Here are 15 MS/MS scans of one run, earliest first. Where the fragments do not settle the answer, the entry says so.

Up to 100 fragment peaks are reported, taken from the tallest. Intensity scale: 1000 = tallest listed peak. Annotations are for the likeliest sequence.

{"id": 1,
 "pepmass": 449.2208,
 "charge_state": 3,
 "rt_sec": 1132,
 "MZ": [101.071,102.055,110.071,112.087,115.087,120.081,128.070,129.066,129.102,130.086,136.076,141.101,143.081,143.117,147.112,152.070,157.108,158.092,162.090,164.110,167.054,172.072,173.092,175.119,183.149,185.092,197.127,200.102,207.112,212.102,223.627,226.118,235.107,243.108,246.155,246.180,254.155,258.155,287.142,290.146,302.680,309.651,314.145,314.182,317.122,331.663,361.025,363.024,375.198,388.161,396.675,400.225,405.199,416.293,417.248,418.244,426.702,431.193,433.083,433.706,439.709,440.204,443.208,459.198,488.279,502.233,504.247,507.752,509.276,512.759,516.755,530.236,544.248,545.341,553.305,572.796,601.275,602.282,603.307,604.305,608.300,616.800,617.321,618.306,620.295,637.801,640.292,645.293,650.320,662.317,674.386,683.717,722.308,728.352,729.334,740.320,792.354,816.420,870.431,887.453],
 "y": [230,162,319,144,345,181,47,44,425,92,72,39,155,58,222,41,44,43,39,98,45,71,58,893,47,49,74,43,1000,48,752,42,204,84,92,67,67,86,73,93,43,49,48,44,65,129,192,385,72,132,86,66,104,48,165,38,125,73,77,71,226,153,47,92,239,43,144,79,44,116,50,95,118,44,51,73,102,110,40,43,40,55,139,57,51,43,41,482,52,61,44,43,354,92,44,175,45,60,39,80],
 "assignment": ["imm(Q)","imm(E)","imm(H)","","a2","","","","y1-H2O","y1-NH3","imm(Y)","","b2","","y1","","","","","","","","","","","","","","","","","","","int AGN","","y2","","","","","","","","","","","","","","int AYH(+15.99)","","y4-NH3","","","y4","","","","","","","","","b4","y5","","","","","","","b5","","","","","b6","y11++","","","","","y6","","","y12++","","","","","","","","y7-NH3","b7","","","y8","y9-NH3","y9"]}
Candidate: AAYH(+15.99)AAQEAGNVK
Confidence in the match: fair
Observed mass: 1344.641 Da

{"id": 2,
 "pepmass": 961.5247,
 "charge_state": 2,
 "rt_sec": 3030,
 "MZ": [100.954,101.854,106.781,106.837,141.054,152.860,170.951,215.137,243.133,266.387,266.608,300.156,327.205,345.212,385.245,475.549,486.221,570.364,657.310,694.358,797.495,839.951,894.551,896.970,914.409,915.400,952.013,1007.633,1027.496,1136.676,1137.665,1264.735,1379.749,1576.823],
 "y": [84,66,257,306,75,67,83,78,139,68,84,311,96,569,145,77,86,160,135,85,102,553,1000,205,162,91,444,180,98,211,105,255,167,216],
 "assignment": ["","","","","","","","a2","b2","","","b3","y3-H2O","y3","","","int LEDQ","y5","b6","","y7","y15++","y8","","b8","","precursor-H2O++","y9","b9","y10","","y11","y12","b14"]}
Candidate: LEGLEDQELPARPKPTK with an M+1 precursor
Confidence in the match: firm
Theoretical neutral mass: 1920.0316 Da; Bond coverage: 10 of 16; Observed mass: 1921.035 Da (M+1 peak)

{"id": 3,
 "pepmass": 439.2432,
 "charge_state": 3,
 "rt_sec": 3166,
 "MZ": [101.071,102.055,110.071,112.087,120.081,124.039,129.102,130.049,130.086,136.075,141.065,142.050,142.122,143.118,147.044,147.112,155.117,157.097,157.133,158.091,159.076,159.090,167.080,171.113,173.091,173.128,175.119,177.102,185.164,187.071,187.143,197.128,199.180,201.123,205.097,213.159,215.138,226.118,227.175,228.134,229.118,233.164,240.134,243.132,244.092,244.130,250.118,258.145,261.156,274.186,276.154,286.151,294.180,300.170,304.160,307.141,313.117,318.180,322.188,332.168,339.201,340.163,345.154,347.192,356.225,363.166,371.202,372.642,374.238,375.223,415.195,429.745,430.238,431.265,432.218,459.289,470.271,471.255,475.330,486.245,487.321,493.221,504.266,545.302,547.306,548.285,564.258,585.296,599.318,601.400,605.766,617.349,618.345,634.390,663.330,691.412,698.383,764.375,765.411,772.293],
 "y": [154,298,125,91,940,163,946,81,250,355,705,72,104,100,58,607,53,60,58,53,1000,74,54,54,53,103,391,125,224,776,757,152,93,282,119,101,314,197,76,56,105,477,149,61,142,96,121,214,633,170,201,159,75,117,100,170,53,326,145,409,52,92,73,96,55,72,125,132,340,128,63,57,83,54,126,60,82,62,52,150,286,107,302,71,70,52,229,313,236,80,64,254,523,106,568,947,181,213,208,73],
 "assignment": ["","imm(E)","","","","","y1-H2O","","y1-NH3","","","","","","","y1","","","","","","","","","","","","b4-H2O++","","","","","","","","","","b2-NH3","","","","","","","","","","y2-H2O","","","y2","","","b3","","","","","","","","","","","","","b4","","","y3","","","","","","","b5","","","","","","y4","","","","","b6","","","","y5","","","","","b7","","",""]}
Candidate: NKGAVDLIEVEK with an M+1 precursor
Confidence in the match: good
Theoretical neutral mass: 1313.7191 Da; Bond coverage: 9 of 11; From protein: ACT domain-containing protein (AXG93_3491s1010, A0A176VPN1); Observed mass: 1314.708 Da (M+1 peak)

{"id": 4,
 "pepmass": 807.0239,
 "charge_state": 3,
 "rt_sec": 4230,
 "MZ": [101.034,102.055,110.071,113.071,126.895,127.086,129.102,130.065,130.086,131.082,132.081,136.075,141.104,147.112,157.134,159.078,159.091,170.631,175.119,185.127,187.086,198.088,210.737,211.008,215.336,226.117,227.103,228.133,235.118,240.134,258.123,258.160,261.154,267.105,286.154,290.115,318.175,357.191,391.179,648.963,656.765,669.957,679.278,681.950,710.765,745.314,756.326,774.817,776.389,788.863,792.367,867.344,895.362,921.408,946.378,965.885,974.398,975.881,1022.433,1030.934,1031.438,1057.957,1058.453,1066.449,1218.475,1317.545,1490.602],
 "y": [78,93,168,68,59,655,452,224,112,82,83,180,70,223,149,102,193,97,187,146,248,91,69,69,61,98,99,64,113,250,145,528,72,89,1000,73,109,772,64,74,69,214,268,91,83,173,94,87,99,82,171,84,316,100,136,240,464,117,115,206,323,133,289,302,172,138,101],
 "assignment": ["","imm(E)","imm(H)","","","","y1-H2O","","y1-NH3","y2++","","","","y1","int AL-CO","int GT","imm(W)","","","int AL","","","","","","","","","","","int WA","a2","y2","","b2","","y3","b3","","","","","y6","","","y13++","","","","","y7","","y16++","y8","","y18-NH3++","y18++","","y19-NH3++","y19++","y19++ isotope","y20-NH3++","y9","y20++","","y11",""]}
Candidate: VWALGTGNEGDC(+57.02)VHELSC(+57.02)NGNK with an M+2 precursor
Confidence in the match: firm
Theoretical neutral mass: 2416.0536 Da; Bond coverage: 13 of 21; Observed mass: 2418.050 Da (M+2 peak)

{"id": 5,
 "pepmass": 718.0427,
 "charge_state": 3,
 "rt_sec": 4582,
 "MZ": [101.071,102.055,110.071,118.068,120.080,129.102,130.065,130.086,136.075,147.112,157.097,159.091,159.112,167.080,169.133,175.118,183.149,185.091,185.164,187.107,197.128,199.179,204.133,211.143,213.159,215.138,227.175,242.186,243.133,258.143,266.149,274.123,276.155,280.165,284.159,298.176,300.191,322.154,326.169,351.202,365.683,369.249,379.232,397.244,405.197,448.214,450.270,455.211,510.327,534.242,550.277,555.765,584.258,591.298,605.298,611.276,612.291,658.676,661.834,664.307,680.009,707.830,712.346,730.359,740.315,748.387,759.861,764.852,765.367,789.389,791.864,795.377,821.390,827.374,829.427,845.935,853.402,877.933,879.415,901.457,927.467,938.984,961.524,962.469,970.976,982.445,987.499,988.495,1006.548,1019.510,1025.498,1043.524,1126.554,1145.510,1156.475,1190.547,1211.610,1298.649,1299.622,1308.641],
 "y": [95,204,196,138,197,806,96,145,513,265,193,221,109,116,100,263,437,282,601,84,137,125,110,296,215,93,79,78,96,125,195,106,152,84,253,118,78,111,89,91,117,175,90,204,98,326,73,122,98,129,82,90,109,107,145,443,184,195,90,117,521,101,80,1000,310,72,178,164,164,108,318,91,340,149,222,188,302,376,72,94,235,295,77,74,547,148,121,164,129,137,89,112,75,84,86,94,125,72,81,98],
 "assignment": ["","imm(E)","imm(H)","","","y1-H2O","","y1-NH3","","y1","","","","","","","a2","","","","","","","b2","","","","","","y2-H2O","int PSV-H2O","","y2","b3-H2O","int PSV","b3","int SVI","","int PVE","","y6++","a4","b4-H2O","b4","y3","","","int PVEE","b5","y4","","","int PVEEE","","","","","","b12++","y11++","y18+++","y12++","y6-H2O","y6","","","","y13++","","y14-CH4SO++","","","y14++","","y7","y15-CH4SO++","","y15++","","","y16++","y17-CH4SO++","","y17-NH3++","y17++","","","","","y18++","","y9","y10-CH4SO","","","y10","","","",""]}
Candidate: LPSVILNSHM(+15.99)DVVPVEEEK with an M+1 precursor
Confidence in the match: firm
Theoretical neutral mass: 2150.0929 Da; Bond coverage: 16 of 18; Observed mass: 2151.106 Da (M+1 peak)

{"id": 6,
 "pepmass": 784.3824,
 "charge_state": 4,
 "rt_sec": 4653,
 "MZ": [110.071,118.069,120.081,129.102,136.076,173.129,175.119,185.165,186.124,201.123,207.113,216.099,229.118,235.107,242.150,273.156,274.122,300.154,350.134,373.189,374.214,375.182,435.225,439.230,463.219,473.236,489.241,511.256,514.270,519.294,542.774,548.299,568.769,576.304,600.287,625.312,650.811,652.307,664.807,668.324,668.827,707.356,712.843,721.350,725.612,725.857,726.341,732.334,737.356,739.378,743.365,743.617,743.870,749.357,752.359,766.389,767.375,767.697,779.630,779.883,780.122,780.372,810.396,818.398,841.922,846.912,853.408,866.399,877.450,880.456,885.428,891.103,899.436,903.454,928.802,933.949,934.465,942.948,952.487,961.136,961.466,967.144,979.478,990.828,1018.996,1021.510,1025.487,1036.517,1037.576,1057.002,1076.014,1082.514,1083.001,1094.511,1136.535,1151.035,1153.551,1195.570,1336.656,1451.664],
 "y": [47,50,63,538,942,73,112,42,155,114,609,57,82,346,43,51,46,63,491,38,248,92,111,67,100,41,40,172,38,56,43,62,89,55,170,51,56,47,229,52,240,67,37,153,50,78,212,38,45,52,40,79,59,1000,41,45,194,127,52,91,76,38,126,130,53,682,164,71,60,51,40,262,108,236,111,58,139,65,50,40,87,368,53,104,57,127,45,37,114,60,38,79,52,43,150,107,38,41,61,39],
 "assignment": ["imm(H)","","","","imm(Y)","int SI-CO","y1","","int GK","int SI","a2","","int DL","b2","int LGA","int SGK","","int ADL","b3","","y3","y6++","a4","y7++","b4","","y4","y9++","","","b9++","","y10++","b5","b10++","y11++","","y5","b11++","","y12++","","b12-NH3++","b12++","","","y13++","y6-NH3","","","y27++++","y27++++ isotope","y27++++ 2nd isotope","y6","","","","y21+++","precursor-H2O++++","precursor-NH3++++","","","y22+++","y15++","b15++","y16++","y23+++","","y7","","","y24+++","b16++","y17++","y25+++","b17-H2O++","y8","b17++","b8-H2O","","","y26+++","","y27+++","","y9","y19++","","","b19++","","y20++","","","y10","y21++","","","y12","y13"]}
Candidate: YADLLEKHNDELGALDSIDSGKPYDQAR with an M+1 precursor
Confidence in the match: firm
Theoretical neutral mass: 3132.5000 Da; Bond coverage: 25 of 27; From protein: Aldehyde dehydrogenase domain-containing protein (AXG93_3825s1230, A0A176W9A7); Observed mass: 3133.500 Da (M+1 peak)

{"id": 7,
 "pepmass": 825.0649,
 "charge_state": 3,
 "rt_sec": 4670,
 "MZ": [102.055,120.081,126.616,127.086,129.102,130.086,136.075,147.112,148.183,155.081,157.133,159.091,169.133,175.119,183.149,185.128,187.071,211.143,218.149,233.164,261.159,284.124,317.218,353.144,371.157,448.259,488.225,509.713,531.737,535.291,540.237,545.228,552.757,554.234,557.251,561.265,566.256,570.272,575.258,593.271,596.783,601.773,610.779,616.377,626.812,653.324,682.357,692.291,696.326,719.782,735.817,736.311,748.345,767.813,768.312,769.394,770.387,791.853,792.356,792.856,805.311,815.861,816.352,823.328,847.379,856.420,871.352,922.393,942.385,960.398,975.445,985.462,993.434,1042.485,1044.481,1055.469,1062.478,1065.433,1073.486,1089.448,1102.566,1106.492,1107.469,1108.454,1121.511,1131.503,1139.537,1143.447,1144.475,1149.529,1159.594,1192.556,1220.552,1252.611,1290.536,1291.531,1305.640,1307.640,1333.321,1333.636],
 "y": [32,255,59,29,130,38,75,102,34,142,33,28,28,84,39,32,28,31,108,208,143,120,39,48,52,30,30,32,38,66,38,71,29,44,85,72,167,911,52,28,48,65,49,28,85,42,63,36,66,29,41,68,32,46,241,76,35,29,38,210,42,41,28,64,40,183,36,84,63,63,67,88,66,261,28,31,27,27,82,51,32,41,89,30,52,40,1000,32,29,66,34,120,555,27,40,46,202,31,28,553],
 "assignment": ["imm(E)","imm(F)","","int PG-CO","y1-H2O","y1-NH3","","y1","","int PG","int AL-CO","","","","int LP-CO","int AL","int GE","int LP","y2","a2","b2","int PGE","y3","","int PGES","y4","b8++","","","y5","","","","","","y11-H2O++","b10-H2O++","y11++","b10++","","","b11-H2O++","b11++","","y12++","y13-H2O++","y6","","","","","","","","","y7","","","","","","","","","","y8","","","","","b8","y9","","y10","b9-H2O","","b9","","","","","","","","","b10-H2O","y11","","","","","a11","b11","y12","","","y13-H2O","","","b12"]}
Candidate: IFAENREDSSALPGESSFSMVAK with an M+1 precursor
Confidence in the match: firm
Theoretical neutral mass: 2471.1639 Da; Bond coverage: 16 of 22; Observed mass: 2472.173 Da (M+1 peak)

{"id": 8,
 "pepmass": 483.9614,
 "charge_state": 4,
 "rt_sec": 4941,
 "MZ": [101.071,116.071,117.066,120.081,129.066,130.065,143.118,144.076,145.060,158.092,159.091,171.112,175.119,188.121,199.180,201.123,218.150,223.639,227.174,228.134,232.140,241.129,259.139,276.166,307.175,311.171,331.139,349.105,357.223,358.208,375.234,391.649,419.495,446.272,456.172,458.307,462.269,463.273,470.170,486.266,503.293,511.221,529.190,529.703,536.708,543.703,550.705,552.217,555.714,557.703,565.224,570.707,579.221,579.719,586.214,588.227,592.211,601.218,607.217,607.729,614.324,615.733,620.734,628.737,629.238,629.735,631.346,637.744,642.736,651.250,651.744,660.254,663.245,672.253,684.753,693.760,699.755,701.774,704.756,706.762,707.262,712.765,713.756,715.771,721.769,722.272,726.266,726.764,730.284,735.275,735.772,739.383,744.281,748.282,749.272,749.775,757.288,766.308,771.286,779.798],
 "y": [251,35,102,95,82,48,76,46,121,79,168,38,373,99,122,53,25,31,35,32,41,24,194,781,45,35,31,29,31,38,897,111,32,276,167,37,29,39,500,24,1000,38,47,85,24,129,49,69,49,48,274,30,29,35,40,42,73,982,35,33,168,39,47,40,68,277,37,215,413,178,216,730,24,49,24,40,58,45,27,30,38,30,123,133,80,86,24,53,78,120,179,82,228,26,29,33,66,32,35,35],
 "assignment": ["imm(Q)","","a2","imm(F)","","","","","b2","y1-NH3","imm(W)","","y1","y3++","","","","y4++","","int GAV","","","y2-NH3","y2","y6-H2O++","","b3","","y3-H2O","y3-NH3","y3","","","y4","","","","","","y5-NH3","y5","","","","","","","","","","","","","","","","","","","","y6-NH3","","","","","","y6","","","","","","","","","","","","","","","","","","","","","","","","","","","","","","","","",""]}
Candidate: SGWAPC(+57.02)IEFDTQGAVTR + a calcium ion in place of two protons (+37.947 Da) (site open)
Confidence in the match: good
Observed mass: 1931.816 Da

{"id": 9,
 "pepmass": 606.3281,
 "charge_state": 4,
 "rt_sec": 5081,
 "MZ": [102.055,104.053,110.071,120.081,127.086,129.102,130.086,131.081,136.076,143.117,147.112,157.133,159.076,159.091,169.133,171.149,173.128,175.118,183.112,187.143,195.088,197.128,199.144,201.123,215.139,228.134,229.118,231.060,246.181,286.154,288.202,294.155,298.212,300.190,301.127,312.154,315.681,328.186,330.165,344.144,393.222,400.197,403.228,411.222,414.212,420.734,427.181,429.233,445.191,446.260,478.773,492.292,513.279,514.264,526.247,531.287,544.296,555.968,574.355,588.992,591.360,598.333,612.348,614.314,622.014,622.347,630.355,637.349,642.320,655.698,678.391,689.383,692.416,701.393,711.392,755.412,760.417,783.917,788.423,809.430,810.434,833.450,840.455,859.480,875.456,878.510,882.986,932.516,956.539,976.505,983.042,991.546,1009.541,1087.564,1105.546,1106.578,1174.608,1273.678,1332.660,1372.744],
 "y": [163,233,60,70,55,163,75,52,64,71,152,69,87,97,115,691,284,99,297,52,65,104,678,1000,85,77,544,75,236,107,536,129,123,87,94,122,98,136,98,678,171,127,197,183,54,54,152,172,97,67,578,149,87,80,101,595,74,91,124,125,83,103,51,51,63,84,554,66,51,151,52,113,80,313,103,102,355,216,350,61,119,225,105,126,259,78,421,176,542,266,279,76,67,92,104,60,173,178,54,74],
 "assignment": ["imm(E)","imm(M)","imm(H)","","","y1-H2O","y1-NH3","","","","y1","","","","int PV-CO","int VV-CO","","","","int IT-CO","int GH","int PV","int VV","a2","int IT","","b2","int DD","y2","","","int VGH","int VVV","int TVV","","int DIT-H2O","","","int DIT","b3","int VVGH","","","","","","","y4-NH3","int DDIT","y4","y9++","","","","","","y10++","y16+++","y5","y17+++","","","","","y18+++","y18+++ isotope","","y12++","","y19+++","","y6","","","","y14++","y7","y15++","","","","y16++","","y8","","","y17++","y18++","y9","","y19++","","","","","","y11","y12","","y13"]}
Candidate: LDDITVVVGHVVSMPVADKAEVK with an M+1 precursor
Confidence in the match: good
Theoretical neutral mass: 2420.2985 Da; Bond coverage: 20 of 22; Observed mass: 2421.283 Da (M+1 peak)

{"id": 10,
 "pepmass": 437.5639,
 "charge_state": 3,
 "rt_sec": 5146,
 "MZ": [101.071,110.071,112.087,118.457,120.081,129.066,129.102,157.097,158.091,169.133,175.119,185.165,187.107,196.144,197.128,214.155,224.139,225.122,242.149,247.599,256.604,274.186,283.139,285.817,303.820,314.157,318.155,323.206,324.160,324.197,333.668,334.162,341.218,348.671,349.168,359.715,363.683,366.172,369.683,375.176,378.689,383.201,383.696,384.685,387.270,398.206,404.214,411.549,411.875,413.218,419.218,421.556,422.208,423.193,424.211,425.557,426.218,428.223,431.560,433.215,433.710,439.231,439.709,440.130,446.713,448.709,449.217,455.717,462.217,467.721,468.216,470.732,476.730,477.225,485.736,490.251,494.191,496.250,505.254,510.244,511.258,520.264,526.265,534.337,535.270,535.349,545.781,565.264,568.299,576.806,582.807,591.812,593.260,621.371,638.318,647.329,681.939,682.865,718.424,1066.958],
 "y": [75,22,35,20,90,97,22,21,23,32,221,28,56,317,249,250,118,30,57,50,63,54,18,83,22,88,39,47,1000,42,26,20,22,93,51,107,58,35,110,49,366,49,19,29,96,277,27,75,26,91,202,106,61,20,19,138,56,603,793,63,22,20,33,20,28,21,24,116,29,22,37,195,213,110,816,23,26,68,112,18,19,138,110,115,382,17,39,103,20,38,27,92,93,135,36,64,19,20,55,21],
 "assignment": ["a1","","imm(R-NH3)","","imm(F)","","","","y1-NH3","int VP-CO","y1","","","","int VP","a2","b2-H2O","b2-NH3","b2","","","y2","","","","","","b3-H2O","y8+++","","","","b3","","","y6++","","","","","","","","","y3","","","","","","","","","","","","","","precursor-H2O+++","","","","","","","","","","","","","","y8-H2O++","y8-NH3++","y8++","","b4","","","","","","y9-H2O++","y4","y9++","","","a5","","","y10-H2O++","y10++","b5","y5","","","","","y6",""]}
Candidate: QIVDVPSFLVR and a calcium ion in place of two protons (+37.947 Da), position not fixed by the fragments
Confidence in the match: good
Observed mass: 1309.670 Da

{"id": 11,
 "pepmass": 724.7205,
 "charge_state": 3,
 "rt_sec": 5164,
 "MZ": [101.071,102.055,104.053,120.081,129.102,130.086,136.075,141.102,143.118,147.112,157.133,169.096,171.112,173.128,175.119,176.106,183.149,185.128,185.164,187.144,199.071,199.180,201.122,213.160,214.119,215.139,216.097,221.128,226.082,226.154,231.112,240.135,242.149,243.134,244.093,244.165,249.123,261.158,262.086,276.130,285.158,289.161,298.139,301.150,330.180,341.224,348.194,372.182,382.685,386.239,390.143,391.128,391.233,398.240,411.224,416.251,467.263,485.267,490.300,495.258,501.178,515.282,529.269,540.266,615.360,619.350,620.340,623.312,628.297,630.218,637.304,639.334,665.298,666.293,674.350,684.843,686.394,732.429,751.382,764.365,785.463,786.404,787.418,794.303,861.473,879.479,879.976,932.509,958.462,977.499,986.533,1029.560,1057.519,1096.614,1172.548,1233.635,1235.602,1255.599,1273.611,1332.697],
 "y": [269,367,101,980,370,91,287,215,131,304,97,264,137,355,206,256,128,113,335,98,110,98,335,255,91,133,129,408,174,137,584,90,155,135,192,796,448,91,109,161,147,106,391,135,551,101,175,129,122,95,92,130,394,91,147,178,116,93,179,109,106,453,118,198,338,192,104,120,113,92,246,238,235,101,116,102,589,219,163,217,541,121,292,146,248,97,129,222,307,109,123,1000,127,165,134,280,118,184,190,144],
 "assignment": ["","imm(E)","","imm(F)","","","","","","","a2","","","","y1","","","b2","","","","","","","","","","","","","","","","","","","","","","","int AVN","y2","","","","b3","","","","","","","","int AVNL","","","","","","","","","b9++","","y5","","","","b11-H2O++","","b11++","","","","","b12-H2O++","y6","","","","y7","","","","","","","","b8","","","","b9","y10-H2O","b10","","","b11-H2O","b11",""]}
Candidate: ALRPEFEDVDTLVAVNLNR with an M+1 precursor
Confidence in the match: firm
Theoretical neutral mass: 2170.1382 Da; Bond coverage: 11 of 18; Observed mass: 2171.140 Da (M+1 peak)

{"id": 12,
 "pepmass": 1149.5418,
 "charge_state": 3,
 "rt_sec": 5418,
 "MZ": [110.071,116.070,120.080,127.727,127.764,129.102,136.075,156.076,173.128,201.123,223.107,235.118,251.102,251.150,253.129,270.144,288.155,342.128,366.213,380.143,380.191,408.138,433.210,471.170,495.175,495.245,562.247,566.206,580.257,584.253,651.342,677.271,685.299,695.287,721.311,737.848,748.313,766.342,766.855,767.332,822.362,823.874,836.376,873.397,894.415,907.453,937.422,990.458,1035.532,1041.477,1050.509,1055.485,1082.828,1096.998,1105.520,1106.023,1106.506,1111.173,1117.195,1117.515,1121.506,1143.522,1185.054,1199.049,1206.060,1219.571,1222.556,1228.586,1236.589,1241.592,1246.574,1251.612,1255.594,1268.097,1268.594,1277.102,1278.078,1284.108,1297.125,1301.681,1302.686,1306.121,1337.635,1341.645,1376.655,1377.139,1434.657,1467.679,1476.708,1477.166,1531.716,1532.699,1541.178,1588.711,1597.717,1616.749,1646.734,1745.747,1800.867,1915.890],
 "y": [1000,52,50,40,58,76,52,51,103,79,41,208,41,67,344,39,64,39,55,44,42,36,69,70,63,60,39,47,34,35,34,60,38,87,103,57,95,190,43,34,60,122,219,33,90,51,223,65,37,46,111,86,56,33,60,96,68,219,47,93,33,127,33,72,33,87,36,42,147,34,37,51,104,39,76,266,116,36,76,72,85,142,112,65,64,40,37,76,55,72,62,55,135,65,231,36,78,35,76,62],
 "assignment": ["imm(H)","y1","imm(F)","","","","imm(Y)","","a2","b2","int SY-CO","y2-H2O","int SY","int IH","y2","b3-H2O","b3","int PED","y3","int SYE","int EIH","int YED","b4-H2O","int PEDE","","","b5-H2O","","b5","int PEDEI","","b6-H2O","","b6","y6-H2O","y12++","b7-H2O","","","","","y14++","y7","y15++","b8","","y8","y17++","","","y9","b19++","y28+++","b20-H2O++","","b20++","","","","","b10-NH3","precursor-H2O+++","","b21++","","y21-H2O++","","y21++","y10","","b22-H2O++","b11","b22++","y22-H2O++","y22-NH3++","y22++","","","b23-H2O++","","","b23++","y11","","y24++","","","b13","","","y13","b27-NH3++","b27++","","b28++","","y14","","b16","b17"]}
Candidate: SLSYEDAKPFLTDSFVN(+0.98)GHTWITPEDEIHP
Confidence in the match: good
Theoretical neutral mass: 3445.5990 Da; Bond coverage: 20 of 29; From protein: Pectinesterase (AXG93_1154s1860, A0A176WRJ2); Observed mass: 3445.604 Da

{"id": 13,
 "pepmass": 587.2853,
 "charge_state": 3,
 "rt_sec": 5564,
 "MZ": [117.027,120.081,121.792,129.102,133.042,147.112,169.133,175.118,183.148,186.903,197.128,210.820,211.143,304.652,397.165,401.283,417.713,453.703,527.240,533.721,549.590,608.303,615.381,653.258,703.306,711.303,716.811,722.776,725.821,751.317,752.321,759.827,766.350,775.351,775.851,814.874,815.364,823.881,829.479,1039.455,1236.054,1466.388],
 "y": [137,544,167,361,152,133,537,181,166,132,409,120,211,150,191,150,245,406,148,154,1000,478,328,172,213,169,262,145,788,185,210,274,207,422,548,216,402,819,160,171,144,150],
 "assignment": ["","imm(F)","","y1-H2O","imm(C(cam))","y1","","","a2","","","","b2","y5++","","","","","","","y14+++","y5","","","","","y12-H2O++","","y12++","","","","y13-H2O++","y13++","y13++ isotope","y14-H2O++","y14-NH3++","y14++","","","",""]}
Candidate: LPVLC(+57.02)IGDFVPYSNK with a calcium ion in place of two protons (+37.947 Da); the site is not settled
Confidence in the match: tentative
Observed mass: 1758.834 Da

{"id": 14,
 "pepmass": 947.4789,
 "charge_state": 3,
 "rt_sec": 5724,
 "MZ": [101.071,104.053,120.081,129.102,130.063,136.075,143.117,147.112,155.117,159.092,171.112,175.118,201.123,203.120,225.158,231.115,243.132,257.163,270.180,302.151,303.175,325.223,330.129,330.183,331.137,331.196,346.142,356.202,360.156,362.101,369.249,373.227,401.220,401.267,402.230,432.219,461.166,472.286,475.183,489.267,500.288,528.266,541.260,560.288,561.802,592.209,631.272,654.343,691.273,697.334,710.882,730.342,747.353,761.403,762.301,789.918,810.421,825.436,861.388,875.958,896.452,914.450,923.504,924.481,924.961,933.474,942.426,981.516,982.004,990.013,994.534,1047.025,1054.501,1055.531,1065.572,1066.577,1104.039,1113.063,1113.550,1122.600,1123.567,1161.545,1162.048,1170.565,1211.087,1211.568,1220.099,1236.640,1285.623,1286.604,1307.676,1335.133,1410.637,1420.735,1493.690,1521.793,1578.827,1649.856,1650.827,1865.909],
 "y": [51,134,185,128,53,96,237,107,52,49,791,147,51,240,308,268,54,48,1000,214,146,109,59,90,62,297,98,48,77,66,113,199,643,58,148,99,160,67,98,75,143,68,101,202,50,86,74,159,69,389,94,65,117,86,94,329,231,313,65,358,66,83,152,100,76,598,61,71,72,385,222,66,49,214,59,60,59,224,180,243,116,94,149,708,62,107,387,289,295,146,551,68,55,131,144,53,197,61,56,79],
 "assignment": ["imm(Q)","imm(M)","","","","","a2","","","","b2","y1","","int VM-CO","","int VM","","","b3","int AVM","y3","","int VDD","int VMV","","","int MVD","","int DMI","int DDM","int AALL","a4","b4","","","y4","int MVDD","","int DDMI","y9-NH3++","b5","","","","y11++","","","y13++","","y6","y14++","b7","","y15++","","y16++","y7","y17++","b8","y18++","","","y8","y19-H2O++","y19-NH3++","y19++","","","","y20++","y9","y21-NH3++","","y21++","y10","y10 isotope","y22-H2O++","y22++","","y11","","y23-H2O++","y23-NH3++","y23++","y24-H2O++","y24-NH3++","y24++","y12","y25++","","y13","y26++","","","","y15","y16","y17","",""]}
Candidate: VAVMVDDMIDTAGTIANGAALLHQEGAR with an M+1 precursor
Confidence in the match: firm
Theoretical neutral mass: 2838.4004 Da; Bond coverage: 24 of 27; Observed mass: 2839.415 Da (M+1 peak)

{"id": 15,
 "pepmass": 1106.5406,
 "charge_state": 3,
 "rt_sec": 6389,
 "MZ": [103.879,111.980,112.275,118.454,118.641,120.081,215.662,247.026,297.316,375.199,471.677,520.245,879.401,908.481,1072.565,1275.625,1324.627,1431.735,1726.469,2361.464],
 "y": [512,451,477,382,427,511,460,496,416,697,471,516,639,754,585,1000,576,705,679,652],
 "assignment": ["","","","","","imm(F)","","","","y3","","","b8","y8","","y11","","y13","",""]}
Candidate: EFM(+15.99)EALAAGADVSMIGQFGVGFYSAYLVAER with an M+2 precursor
Confidence in the match: tentative
Lower-ranked matches: EFMEALAAGADVSM(+15.99)IGQFGVGFYSAYLVAER with an M+2 precursor (speculative)
Observed mass: 3316.600 Da (M+2 peak)

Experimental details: The sample originates from Marchantia polymorpha. Recorded for this sample: run type: fraction series; material: thallus with rhizoids; pooled conditions: Tak-1, Tak-2, Mpfer-1, Mpmri-1; extract: strong cation exchange fractionation; fraction: SCX fraction 8. Protein cleavage by trypsin. The instrument in this experiment was Q Exactive Plus; ions were fragmented by HCD.